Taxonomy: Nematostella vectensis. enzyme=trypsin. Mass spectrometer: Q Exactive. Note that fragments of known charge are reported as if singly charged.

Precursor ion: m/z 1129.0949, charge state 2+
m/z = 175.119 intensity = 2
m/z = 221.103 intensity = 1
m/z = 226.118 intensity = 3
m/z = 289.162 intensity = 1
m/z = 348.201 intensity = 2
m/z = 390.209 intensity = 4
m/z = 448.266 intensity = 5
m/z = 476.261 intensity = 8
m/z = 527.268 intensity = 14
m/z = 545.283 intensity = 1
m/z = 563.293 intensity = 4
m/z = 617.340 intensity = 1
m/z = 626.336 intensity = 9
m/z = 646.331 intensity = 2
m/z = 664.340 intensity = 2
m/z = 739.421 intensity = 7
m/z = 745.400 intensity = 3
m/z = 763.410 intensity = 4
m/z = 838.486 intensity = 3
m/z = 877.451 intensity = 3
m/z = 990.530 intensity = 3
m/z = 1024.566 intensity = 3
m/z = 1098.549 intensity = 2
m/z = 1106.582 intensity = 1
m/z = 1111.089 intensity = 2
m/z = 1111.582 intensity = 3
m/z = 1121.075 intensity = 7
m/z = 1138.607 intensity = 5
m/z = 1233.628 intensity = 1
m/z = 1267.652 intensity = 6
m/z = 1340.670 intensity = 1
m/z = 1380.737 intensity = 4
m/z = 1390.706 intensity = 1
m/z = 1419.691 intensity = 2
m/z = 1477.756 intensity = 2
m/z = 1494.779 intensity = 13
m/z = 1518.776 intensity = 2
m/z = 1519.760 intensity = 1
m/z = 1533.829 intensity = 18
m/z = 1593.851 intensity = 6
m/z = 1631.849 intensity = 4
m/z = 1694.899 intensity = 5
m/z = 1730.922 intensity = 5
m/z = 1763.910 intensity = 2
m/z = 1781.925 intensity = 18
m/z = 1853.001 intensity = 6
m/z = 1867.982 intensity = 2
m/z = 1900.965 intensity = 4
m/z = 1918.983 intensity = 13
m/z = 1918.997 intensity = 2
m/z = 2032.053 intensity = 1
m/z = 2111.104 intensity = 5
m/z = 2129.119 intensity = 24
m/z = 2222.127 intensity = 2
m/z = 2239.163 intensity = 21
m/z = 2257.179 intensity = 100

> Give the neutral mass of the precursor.
2256.175 Da. Working: subtract the proton mass 1.00728 from the m/z, then multiply by 2.

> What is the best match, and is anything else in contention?
GAPLHSTVNLENWVIVHTNR (99%)

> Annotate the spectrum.
175.119 y1 | 226.118 b3 | 289.162 y2 | 348.201 PLH internal | 390.209 y3 | 448.266 a5 | 476.261 b5 | 527.268 y4 | 545.283 b6-H2O | 563.293 b6 | 626.336 y5 | 646.331 b7-H2O | 664.340 b7 | 739.421 y6 | 745.400 b8-H2O | 763.410 b8 | 838.486 y7 | 877.451 b9 | 990.530 b10 | 1024.566 y8 | 1138.607 y9 | 1233.628 b12 | 1267.652 y10 | 1380.737 y11 | 1419.691 b13 | 1477.756 y12-NH3 | 1494.779 y12 | 1518.776 b14 | 1593.851 y13 | 1631.849 b15 | 1694.899 y14 | 1730.922 b16 | 1763.910 y15-H2O | 1781.925 y15 | 1867.982 b17 | 1900.965 y16-H2O | 1918.983 y16 | 2032.053 y17 | 2111.104 y18-H2O | 2129.119 y18 | 2257.179 p